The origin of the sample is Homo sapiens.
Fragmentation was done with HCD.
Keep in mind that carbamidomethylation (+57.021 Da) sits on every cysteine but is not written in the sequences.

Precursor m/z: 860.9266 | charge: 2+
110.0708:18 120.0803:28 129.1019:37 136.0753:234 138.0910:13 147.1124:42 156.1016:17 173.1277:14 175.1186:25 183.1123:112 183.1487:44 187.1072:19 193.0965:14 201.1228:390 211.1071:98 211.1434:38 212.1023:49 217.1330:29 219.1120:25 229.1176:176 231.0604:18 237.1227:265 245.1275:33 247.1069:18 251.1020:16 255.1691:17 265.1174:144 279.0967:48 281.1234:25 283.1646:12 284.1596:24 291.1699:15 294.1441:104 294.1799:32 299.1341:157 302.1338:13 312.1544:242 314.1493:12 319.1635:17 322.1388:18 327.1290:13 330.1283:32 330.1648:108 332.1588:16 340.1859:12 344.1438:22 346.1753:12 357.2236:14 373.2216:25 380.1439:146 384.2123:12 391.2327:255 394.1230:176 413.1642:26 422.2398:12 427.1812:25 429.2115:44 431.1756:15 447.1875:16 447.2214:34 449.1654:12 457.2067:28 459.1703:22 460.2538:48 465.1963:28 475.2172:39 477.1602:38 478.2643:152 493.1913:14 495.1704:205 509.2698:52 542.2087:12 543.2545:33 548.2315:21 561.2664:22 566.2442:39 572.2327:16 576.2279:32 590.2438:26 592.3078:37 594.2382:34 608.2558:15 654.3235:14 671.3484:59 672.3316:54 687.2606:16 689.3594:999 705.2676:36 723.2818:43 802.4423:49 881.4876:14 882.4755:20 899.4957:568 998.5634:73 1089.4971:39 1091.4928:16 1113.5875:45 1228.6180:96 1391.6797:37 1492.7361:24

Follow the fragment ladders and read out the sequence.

Precursor (2+) at m/z 860.9266: neutral mass 1719.839 Da.

The y-ion series, read from the C-terminus, with a start of 19.018 (water plus a proton):
y1 147.1124: +128.0946 = K
y2 294.1799: +147.0675 = F
y3 391.2327: +97.0528 = P
y4 478.2643: +87.0316 = S
y5 592.3078: +114.0435 = N
y6 689.3594: +97.0516 = P
y7 802.4423: +113.0829 = L/I
y8 899.4957: +97.0534 = P
y9 998.5634: +99.0677 = V
y10 1113.5875: +115.0241 = D
y11 1228.6180: +115.0305 = D
y12 1391.6797: +163.0617 = Y
y13 1492.7361: +101.0564 = T
Intact peptide (MH+) less the final y ion: 228.11 = a gap (could be D + L/I, or E + V, or M + P, in either order)

Here is the b series, read from the N-terminus and starting from a proton (1.007):
b2 229.1176: +228.1103 = a gap (could be D + L/I, or E + V, or M + P, in either order)
b3 330.1648: +101.0472 = T
b5 608.2558: +278.0910 = a gap (could be D + Y, or F + M, or M + M(+15.99), in either order)
b6 723.2818: +115.0260 = D

Together the steps give [228.1103]TYDDVPLPNSPFK, with each open stretch written as its mass. L is written for L/I.

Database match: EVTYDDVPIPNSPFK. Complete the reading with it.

The gap of 228.1103 is EV, calculated 228.111.
The whole peptide comes to 1719.836 Da, against 1719.839 measured.

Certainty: almost certain, 99%
Fragment matches:
Imm-F: 120.0803
y1-H2O: 129.1019
Imm-Y: 136.0753
y1: 147.1124
int. PI-CO: 183.1487
a2: 201.1228
b2-H2O: 211.1071
int. PI: 211.1434
int. PN: 212.1023
int. PF-CO: 217.1330
b2: 229.1176
int. DD: 231.0604
int. TY-CO: 237.1227
int. PF: 245.1275
int. TY-H2O: 247.1069
int. YD-CO: 251.1020
int. TY: 265.1174
int. YD: 279.0967
int. PNS-H2O: 281.1234
y2: 294.1799
int. PNS: 299.1341
b3-H2O: 312.1544
int. SPF-H2O: 314.1493
int. DDV: 330.1283
b3: 330.1648
int. SPF: 332.1588
y3-H2O: 373.2216
int. TYD: 380.1439
y3: 391.2327
int. YDD: 394.1230
int. PIPN: 422.2398
int. DDVP: 427.1812
y4-H2O: 460.2538
b4-H2O: 475.2172
y4: 478.2643
int. YDDV: 493.1913
int. TYDD: 495.1704
int. PIPNS: 509.2698
int. PNSPF: 543.2545
b5-H2O: 590.2438
y5: 592.3078
b5: 608.2558
y6-H2O: 671.3484
y6-NH3: 672.3316
y6: 689.3594
b6-H2O: 705.2676
b6: 723.2818
y7: 802.4423
y8-H2O: 881.4876
y8-NH3: 882.4755
y8: 899.4957
y9: 998.5634
y10: 1113.5875
y11: 1228.6180
y12: 1391.6797
y13: 1492.7361